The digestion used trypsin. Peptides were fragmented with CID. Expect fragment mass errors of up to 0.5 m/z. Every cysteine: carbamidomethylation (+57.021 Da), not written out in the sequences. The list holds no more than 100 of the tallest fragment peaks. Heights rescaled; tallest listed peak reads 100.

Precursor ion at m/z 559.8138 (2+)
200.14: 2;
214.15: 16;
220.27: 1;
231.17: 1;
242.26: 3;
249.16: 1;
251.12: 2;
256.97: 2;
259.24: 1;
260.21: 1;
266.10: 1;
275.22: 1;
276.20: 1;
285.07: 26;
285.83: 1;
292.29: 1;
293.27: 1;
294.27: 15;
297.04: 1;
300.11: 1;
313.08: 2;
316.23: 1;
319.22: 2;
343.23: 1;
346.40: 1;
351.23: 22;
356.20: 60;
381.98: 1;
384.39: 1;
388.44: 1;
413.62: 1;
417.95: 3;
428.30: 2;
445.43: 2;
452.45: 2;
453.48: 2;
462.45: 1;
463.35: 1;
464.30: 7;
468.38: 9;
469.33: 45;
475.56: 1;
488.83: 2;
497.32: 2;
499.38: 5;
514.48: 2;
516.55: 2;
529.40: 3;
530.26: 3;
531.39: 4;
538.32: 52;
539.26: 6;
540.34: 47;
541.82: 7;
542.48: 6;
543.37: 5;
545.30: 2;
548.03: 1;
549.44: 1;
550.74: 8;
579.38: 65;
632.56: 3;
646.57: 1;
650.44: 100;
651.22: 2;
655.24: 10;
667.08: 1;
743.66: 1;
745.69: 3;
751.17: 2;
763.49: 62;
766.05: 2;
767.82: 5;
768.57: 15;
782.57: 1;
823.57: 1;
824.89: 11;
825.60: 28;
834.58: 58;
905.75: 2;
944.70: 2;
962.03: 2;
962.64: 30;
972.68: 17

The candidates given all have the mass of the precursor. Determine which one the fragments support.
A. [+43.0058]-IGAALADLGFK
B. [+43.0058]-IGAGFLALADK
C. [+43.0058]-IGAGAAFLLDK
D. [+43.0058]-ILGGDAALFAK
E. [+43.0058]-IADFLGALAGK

A, namely [+43.0058]-IGAALADLGFK. A count of matched b and y ions gives 21 for A, 10 for B, 9 for C, 6 for D and 6 for E.

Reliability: probable, 90%
Ion assignments: 294.27 y2 +FK; 351.23 y3 +G; 464.30 y4 +L; 579.38 y5 +D; 650.44 y6 +A; 763.49 y7 +L; 834.58 y8 +A; 417.95 y8 2+; 453.48 y9 2+ +A; 962.64 y10 +G; 214.15 b2 +[+43.0058]-IG; 285.07 b3 +A; 356.20 b4 +A; 469.33 b5 +L; 540.34 b6 +A; 655.24 b7 +D; 768.57 b8 +L; 825.60 b9 +G; 972.68 b10 +F; 550.74 parent-H2O 2+